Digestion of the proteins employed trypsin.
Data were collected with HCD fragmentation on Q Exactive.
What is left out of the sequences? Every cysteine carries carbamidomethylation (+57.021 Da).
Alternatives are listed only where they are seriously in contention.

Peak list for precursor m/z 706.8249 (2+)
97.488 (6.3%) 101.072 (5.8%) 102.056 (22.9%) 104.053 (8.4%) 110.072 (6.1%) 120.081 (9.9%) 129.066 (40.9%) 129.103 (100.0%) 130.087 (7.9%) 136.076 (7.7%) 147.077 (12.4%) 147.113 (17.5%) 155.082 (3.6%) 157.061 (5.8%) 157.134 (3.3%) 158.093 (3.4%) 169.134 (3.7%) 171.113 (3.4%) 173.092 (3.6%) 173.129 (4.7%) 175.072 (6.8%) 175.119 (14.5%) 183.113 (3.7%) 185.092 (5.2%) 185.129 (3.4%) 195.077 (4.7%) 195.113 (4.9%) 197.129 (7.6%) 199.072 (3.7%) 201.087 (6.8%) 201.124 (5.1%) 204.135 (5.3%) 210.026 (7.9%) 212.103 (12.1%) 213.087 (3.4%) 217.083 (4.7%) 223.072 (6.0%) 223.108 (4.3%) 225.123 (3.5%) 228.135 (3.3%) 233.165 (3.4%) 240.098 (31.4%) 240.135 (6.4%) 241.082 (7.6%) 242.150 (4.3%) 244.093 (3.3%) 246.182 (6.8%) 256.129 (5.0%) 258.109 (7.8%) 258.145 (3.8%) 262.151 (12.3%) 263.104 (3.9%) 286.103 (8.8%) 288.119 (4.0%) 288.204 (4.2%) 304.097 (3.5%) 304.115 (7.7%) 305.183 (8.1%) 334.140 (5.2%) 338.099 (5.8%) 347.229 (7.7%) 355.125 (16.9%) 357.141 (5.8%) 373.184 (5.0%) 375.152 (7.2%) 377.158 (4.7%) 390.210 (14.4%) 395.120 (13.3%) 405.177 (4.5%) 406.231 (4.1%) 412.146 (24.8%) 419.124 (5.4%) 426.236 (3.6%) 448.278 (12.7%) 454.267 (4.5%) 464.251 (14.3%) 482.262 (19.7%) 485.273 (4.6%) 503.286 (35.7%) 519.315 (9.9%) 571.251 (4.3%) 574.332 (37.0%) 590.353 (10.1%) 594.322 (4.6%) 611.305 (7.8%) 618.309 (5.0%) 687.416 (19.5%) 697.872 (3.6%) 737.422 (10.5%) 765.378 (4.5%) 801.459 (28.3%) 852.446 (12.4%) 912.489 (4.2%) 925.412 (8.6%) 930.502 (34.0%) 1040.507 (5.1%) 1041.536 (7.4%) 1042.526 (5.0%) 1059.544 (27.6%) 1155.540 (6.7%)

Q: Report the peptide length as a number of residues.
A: 13 residues long.

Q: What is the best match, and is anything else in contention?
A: EQDGMDFAATTVK
Assignment confidence: 99%

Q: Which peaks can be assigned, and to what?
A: immonium Q = 101.07, a1 = 102.06, immonium M = 104.05, immonium F = 120.08, y1-H2O = 129.10, y1-NH3 = 130.09, y1 = 147.11, b2-H2O = 240.10, b2-NH3 = 241.08, y2 = 246.18, b2 = 258.11, DGM internal = 304.10, DFA internal = 334.14, y3 = 347.23, b3-H2O = 355.13, DFAA internal = 405.18, b4-H2O = 412.15, DGMD internal = 419.12, y4 = 448.28, y5 = 519.32, y6 = 590.35, y7 = 737.42, y8 = 852.45, y10 = 1040.51, y11 = 1155.54